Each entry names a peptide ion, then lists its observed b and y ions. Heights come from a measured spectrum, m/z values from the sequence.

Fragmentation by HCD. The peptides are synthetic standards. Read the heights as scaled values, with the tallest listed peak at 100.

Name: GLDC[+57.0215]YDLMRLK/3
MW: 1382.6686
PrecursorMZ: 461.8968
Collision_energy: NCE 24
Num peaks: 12
147.113 1 y1
171.113 10 b2
286.140 1 b3
330.715 2 y5^2
416.298 2 y3
469.760 5 y7^2
547.338 4 y4
549.775 17 y8^2
607.289 100 y9^2
660.423 4 y5
775.449 5 y6
938.513 5 y7

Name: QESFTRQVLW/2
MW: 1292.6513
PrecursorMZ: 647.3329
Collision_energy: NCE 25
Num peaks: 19
205.097 100 y1
258.108 34 b2
318.181 88 y2
345.140 6 b3
375.182 2 b6^2
417.250 3 y3
439.212 19 b7^2
488.746 68 b8^2
492.209 1 b4
545.288 47 b9^2
701.409 13 y5
749.358 8 b6
802.457 23 y6
877.416 13 b7
949.525 21 y7
976.485 81 b8
1036.557 90 y8
1089.569 69 b9
1165.600 9 y9

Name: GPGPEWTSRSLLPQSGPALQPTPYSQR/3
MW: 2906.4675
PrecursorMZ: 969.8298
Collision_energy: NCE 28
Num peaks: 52
155.081 4 b2
175.119 6 y1
303.178 1 y2
309.156 1 b4
325.666 3 y5^2
390.210 5 y3
424.717 1 y7^2
438.198 3 b5
528.249 1 b10^2
553.273 2 y4
584.791 3 b11^2
624.278 2 b6
629.333 5 y11^2
641.333 7 b12^2
650.326 20 y5
657.844 1 y12^2
689.859 3 b13^2
751.373 6 y6
753.889 4 b14^2
797.405 3 b15^2
813.915 17 y15^2
825.915 3 b16^2
848.426 100 y7
870.457 2 y16^2
874.442 2 b17^2
909.960 6 b18^2
966.502 5 b19^2
968.458 2 b9
976.485 27 y8
1030.532 3 b20^2
1055.490 3 b10
1089.569 14 y9
1092.082 3 y20^2
1129.582 1 b22^2
1142.606 7 y21^2
1160.606 5 y10
1168.575 8 b11
1235.646 7 y22^2
1257.659 16 y11
1259.640 3 b24^2
1281.659 46 b12
1300.167 1 y23^2
1314.680 12 y12
1348.693 1 y24^2
1377.204 6 y25^2
1378.711 3 b13
1401.712 12 y13
1506.770 4 b14
1529.771 2 y14
1593.802 3 b15
1626.823 9 y15
1650.823 5 b16

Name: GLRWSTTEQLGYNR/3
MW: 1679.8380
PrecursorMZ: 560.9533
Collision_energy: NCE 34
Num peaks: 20
171.113 2 b2
175.119 21 y1
289.162 8 y2
311.669 2 y5^2
327.214 8 b3
351.190 1 b6^2
401.714 2 b7^2
452.225 13 y3
466.235 3 b8^2
509.247 100 y4
586.807 2 b10^2
600.325 7 b5
622.331 43 y5
701.373 16 b6
750.389 19 y6
802.421 13 b7
879.432 6 y7
931.463 21 b8
980.480 2 y8
1059.522 15 b9

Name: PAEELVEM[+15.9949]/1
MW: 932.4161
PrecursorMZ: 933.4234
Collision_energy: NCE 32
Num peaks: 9
166.053 8 y1
169.097 17 b2
295.096 12 y2
298.140 55 b3
394.164 5 y3
427.182 100 b4
540.266 87 b5
639.335 25 b6
768.377 11 b7

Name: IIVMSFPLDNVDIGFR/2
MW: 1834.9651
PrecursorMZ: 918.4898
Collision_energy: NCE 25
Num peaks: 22
175.119 2 y1
227.175 27 b2
326.244 27 b3
379.209 10 y3
457.284 5 b4
492.293 7 y4
544.316 7 b5
573.301 12 y10^2
607.320 5 y5
646.835 6 y11^2
691.385 7 b6
706.388 2 y6
755.872 3 y13^2
805.406 6 y14^2
820.431 7 y7
935.458 5 y8
1048.542 3 y9
1145.595 100 y10
1292.663 17 y11
1379.695 20 y12
1510.736 10 y13
1609.804 5 y14

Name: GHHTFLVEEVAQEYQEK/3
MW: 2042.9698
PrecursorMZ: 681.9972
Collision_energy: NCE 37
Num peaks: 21
147.113 37 y1
195.088 11 b2
276.155 29 y2
332.147 28 b3
347.177 31 b6^2
396.711 48 b7^2
404.214 27 y3
433.194 26 b4
461.233 33 b8^2
525.754 18 b9^2
567.277 86 y4
580.263 34 b5
693.347 100 b6
696.320 66 y5
792.415 49 b7
824.378 43 y6
895.416 88 y7
921.458 42 b8
994.484 26 y8
1050.500 48 b9
1149.569 12 b10

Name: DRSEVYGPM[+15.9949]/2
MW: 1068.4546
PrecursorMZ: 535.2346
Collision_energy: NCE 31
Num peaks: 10
166.053 11 y1
263.106 100 y2
272.135 1 b2
320.127 65 y3
404.185 3 b7^2
483.191 15 y4
488.210 16 b4
587.278 31 b5
750.342 52 b6
807.363 83 b7

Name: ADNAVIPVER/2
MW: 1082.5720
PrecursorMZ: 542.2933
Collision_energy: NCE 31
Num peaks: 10
175.119 19 y1
187.071 6 b2
301.114 27 b3
372.151 33 b4
471.220 15 b5
500.283 100 y4
613.367 91 y5
712.435 60 y6
783.472 18 y7
897.515 6 y8

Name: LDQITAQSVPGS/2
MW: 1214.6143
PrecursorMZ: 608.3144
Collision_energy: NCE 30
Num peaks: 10
229.118 1 b2
260.124 100 y3
357.177 12 b3
359.193 2 y4
470.261 4 b4
571.309 4 b5
642.346 4 b6
770.404 3 b7
857.436 2 b8
956.505 2 b9

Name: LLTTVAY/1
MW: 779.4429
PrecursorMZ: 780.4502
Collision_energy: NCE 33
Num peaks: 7
182.081 14 y1
227.175 100 b2
253.118 28 y2
328.223 27 b3
429.271 13 b4
528.339 9 b5
599.376 4 b6

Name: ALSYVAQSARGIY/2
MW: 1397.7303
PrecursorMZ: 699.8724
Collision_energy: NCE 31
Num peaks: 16
182.081 7 y1
185.128 33 b2
272.160 24 b3
435.224 5 b4
508.288 5 y4
534.292 5 b5
579.325 9 y5
666.357 29 y6
794.416 33 y7
865.453 100 y8
964.521 50 y9
1047.558 4 b10
1104.580 15 b11
1127.584 15 y10
1214.616 31 y11
1217.664 3 b12